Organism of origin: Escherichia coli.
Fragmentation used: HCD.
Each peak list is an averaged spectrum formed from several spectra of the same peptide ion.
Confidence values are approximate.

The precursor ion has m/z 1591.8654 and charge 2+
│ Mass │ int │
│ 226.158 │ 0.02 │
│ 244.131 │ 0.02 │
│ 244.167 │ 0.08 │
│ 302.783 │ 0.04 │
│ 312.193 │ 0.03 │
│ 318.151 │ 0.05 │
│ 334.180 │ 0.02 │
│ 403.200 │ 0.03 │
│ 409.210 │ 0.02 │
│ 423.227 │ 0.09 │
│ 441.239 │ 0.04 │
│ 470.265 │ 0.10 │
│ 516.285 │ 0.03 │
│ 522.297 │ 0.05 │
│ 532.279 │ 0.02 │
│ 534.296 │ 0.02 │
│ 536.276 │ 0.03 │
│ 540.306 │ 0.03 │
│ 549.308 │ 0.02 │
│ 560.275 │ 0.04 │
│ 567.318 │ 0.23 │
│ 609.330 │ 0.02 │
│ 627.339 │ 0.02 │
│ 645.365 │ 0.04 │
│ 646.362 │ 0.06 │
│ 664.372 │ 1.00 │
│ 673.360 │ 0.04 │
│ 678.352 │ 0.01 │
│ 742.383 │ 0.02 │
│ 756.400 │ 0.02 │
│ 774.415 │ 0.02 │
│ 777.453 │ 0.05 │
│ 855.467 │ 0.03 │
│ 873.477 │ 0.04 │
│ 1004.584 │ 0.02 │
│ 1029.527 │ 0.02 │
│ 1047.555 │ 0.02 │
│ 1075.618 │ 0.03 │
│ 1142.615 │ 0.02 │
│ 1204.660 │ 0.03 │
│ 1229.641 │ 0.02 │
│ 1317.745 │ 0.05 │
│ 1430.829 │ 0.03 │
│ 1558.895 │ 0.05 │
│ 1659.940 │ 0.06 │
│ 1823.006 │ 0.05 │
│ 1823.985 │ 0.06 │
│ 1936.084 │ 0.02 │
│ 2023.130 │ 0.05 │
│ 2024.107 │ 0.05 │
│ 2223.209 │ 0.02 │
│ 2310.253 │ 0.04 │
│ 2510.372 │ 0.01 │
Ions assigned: 244.167 = y2 +PK; 470.265 = y4 +PE; 567.318 = y5 +P; 664.372 = y6 +P; 777.453 = y7 +L; 1004.584 = y9 +NL; 1075.618 = y10 +A; 1204.660 = y11 +E; 1317.745 = y12 +L; 1430.829 = y13 +I; 1558.895 = y15 +GA; 1659.940 = y16 +T; 1823.006 = y17 +Y; 1936.084 = y18 +L; 2023.130 = y19 +S; 2223.209 = y21 +SL; 2310.253 = y22 +S; 2510.372 = y24 +TV; 334.180 = b3 +YGL; 560.275 = b5 +PE; 673.360 = b6 +I; 774.415 = b7 +T; 873.477 = b8 +V; 1047.555 = b10 +SS; 226.158 = y2-H2O; 549.308 = y5-H2O; 646.362 = y6-H2O; 756.400 = b7-H2O; 855.467 = b8-H2O; 1029.527 = b10-H2O; 1142.615 = b11-H2O; 1229.641 = b12-H2O; 532.279 = a5; 645.365 = a6; 441.239 = int(PEIT); 540.306 = int(PEITV); 627.339 = int(PEITVS); 1823.985 = y17+i; 2024.107 = y19+i
Candidate: YGLPEITVSSLSLYTGAILEANLLPPPEPK
How sure: confident, 99%
Modifications: none
Elemental formula: C148H236N32O45
Cleavages seen: 22 of 29
Protein match: Phosphoenolpyruvate carboxylase (ppc, P00864)
Location: 621-650
Taxon: Escherichia coli